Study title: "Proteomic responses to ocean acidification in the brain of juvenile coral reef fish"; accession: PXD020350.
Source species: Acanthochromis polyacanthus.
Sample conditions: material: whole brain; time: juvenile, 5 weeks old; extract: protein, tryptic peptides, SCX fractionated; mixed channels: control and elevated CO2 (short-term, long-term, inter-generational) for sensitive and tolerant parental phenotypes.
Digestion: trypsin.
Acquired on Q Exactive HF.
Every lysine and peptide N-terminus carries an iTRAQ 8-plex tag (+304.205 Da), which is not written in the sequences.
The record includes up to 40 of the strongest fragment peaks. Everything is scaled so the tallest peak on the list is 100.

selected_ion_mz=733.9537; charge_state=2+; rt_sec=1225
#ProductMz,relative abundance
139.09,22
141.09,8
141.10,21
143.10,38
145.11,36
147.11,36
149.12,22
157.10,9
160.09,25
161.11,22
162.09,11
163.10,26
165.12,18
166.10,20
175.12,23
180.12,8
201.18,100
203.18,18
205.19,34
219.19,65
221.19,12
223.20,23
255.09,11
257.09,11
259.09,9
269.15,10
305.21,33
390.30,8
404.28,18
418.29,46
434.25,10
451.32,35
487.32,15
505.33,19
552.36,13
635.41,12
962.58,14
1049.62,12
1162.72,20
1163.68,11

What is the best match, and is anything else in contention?
1. LSPEAITK - 99%

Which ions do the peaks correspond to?
intact tag 305.21, a1 390.30, b1 418.29, y1 451.32, b2-H2O 487.32, b2 505.33, y2 552.36, y6 962.58, y7 1049.62

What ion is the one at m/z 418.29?
The identity of the m/z 418.29 peak is b1: the first residue (L), charge 1+.

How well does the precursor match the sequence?
Theoretical m/z = 733.9556, thus error = -2.5 ppm.

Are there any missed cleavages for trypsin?
No.